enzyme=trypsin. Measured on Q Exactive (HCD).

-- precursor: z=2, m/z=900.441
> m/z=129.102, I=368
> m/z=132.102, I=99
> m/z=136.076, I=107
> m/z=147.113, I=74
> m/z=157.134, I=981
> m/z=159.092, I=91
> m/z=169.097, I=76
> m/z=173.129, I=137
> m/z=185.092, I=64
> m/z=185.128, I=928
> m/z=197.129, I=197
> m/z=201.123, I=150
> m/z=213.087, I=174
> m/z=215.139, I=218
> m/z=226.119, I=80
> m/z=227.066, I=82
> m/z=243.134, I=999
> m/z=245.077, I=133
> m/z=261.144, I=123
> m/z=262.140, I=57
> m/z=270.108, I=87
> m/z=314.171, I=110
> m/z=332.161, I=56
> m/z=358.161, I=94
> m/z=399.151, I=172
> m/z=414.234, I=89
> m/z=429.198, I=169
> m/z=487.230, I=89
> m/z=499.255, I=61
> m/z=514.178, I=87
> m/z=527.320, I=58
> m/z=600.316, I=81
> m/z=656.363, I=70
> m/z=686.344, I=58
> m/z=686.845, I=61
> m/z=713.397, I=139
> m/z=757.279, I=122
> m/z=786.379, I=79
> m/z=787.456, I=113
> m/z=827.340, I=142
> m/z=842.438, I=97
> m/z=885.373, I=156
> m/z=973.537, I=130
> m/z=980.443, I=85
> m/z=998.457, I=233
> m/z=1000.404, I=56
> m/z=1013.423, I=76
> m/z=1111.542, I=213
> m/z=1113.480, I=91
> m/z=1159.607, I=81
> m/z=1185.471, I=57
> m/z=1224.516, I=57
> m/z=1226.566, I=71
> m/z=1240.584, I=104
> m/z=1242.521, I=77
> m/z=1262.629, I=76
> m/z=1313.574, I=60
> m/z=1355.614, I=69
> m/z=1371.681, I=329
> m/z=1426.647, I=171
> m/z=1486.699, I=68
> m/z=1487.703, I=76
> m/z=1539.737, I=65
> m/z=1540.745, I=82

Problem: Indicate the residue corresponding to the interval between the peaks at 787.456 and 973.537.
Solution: The step is 186.081; tryptophan (W) has residue mass 186.079 and matches it.

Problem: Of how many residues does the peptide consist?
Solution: Number of residues: 16.

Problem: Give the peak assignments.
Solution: 132.102 [y1 +L] | 261.144 [y2 +E] | 787.456 [y7] | 973.537 [y8 +W] | 1159.607 [y10 +GE] | 1371.681 [y12 +PD] | 686.344 [y12++] | 1486.699 [y13 +D] | 185.128 [b2 +AI] | 314.171 [b3 +E] | 429.198 [b4 +D] | 827.340 [b8] | 1013.423 [b9 +W] | 1185.471 [b11 +GD] | 1313.574 [b12 +K] | 1426.647 [b13 +I] | 1539.737 [b14 +I] | 243.134 [y2-H2O] | 157.134 [a2] | 185.092 [internal DP-CO] | 213.087 [internal DP] | 227.066 [internal ED-H2O] | 245.077 [internal ED] | 270.108 [internal PDG] | 358.161 [internal IED] | 399.151 [internal PDGE] | 414.234 [internal GDKI] | 487.230 [internal WGDK] | 159.092 [imm. W] | 686.845 [y12++ isotope] | 1487.703 [y13 isotope] | 1540.745 [b14 isotope]

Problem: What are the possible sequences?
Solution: AIEDPDGEWGDKIIEL
Match confidence: 99%
Close rivals: -

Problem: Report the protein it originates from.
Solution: Elongation factor Tu (tuf, A0A1H3D2Z4, Tepidimicrobium xylanilyticum), residues 179 to 194.

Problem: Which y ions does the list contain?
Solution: y1, y2, y7, y8, y10, y12 and y13.

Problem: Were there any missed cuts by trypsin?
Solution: 1, located after K12.